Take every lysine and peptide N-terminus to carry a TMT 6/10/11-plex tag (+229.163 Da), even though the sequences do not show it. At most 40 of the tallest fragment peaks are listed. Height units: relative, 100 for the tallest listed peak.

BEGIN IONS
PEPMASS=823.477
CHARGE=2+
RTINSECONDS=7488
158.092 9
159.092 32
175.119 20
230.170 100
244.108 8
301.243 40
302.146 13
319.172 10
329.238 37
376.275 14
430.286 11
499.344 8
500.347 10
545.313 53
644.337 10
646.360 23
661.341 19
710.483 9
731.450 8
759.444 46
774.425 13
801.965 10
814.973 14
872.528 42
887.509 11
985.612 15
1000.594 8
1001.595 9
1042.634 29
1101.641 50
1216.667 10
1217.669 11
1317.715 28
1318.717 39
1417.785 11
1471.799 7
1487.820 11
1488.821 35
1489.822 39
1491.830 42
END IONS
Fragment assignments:
175.119  y1 +R
319.172  y3 +SG
661.341  y6 +GWV
774.425  y7 +L
887.509  y8 +L
1000.594  y9 +L
1101.641  y10 +T
1216.667  y11 +D
1317.715  y12 +T
329.238  b1 +V
430.286  b2 +T
545.313  b3 +D
646.360  b4 +T
759.444  b5 +L
872.528  b6 +L
985.612  b7 +L
1042.634  b8 +G
158.092  y1-NH3
302.146  y3-NH3
301.243  a1
731.450  a5
244.108  internal-GW
159.092  W immonium
230.170  intact tag
1001.595  y9 isotope
1217.669  y11 isotope
1318.717  y12 isotope
Interpretation: VTDTLLLGWVSGR (0.99)
Molecular formula: C72[13C]4H125N18[15N]O21; Monoisotopic mass: 1644.9402 Da; Intensity explained: 76%; Bonds covered: 10 of 12; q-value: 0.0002; Protein match: LD37279p (Dmel\CG8032, Q9VHN8); Species: Drosophila melanogaster

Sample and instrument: The biological source of the sample is Drosophila melanogaster. Recorded for this sample: run type: fraction series; strain: w1118; material: thorax (skeletal muscle), male; mixed conditions: age 1 week and 8 weeks; fraction: 12. The proteins were cleaved with trypsin. Instrument: Orbitrap Fusion, HCD.